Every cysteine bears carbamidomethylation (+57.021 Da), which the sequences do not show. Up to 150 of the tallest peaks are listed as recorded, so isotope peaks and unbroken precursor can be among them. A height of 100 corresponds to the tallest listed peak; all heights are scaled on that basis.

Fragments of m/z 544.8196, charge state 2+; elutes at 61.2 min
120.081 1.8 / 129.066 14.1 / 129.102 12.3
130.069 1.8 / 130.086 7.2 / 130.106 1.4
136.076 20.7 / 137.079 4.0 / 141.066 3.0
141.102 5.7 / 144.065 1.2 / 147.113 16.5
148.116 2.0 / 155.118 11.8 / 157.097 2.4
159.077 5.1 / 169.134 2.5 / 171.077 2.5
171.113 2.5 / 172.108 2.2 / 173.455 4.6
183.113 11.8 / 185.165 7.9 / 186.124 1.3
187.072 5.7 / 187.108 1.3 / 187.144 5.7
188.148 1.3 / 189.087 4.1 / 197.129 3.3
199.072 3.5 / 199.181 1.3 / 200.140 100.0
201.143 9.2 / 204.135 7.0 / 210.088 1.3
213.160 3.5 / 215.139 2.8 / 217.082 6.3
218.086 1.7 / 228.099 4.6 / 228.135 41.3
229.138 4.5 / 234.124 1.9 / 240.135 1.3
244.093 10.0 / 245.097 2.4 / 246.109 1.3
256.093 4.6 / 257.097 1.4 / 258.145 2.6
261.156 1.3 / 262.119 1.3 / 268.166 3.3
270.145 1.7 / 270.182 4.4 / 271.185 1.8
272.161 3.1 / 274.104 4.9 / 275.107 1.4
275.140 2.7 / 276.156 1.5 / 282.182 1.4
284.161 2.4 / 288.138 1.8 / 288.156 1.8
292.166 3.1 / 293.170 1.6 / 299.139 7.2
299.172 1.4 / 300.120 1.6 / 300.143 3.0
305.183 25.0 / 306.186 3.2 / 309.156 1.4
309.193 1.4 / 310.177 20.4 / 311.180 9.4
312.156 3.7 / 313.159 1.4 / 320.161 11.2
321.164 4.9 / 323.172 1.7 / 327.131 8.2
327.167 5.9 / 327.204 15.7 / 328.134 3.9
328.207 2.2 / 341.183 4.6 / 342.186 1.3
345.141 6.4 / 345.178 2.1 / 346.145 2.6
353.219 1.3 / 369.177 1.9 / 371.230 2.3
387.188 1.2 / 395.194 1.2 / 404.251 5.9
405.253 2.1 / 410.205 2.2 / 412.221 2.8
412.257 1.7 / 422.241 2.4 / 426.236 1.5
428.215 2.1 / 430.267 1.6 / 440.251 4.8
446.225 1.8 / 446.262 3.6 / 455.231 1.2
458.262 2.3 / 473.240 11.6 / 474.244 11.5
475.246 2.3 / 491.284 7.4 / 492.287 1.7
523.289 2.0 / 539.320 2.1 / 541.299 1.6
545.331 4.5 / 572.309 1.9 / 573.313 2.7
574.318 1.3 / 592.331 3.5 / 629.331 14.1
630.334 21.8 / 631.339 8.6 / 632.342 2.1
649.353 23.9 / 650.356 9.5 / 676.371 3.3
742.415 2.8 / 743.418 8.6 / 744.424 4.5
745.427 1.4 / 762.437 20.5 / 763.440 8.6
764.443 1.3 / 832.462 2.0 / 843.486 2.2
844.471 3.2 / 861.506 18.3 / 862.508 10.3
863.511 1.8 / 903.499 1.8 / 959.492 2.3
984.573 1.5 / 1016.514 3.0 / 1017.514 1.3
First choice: NIVIGTSVTGK
Estimated confidence: firm
Modified residues: none | Elemental formula: C47H85N13O16 | Calculated monoisotopic mass: 1087.6237 Da | Precursor error: +0.8 ppm | Explained intensity: 53% | Source protein: Formate--tetrahydrofolate ligase (fhs, Q8RHF4) | Location: 219-229 | Taxon: Fusobacterium nucleatum | Neutral mass: 1087.625 Da | Residues whose order the peaks leave open: N1-I2
Matched peaks:
129.102  y1-H2O
130.086  y1-NH3
130.106  y1-H2O 13C
141.066  GT-H2O internal
147.113  y1
148.116  y1 13C
159.077  GT internal
171.077  TS-H2O internal
171.113  IG internal
185.165  IV-CO internal
186.124  y2-H2O
187.108  y2-NH3
189.087  TS internal
200.140  a2
201.143  a2 13C
204.135  y2
213.160  IV internal
228.099  GTS-H2O internal
228.135  b2
229.138  b2 13C
240.135  VTG-H2O internal
246.109  GTS internal
258.145  VTG internal
270.182  VIG internal
271.185  VIG internal 13C
272.161  IGT internal
288.156  y3-NH3
305.183  y3
306.186  y3 13C
309.193  b3-H2O
310.177  b3-NH3
311.180  b3-NH3 13C
327.204  b3
328.207  b3 13C
345.178  GTSV internal
371.230  VIGT internal
404.251  y4
405.253  y4 13C
491.284  y5
492.287  y5 13C
592.331  y6
649.353  y7
650.356  y7 13C
762.437  y8
763.440  y8 13C
764.443  y8 13C2
861.506  y9
862.508  y9 13C
863.511  y9 13C2
Another precursor seems to contribute: AGDTIGVYYK [z=2] - b2 129.066, b3 244.093, b4 345.141, y3 473.240, y4 572.309, y5 629.331, y6 742.415

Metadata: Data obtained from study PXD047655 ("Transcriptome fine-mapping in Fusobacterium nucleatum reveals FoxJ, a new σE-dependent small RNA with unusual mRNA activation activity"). The sample under study is from Fusobacterium nucleatum subsp. nucleatum ATCC 23726. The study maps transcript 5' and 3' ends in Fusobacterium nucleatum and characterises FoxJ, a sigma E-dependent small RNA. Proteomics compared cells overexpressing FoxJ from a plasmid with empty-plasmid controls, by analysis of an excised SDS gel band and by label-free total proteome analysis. The sample: strain: ATCC 23726; material: cells; genome: NZ_CP028109.1. Cleavage enzyme: trypsin. Mass spectrometer Orbitrap Fusion, fragmentation HCD.